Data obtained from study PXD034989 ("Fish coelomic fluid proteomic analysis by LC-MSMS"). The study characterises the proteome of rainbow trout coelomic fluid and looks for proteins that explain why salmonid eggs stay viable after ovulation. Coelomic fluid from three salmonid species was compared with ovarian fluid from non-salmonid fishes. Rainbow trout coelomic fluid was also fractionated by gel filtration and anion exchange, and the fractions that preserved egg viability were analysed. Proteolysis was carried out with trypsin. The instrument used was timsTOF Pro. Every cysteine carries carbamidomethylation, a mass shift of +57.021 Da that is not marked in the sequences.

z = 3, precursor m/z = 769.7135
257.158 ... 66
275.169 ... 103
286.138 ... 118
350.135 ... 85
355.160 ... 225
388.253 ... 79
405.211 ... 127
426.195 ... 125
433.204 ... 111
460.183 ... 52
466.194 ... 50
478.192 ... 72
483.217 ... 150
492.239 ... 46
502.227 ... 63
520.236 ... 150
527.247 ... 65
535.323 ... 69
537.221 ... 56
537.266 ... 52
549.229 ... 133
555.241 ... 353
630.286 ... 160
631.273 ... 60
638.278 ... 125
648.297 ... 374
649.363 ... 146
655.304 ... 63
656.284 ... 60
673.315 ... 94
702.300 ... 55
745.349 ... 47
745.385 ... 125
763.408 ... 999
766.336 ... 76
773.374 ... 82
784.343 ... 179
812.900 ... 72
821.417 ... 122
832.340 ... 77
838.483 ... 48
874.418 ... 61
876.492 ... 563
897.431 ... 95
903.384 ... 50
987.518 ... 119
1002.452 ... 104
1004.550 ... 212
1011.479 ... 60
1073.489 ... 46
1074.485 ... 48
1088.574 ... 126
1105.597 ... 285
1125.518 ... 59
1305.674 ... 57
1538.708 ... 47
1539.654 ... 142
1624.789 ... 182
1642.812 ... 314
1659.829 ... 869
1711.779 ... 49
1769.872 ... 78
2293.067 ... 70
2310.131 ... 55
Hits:
1) AVDFSQPQEAETQINNFIQK: 0.99
Calculated mass: 2306.1179 Da | Precursor error: +0.3 ppm | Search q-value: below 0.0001 | Residues whose order the peaks leave open: A1-D3, Q8-E9, Q19-K20
Ion assignments: 763.41 [y6] | 1659.83 [y14] | 876.49 [y7] | 648.30 [b6] | 555.24 [internal PQEAE] | 1642.81 [y14-NH3] | 1105.60 [y9] | 355.16 [internal PQE] | 1004.55 [y8] | 630.29 [b6-H2O] | 483.22 [internal QPQE] | 520.24 [b5] | 649.36 [y5] | 405.21 [a4] | 1088.57 [y9-NH3] | 426.20 [internal PQEA] | 821.42 [y14-H2O++] | 987.52 [y8-NH3] | 286.14 [b3] | 433.20 [b4] | 1002.45 [b9] | 275.17 [y2] | 350.14 [internal DFS] | 773.37 [y13-NH3++] | 388.25 [y3] | 1769.87 [y15-H2O] | 478.19 [internal DFSQ] | 535.32 [y4] | 257.16 [y2-H2O] | 502.23 [b5-H2O] | 656.28 [internal PQEAET] | 631.27 [b6-NH3] | 1305.67 [y11] | 1074.49 [b10 iso1] | 745.35 [b7] | 1073.49 [b10]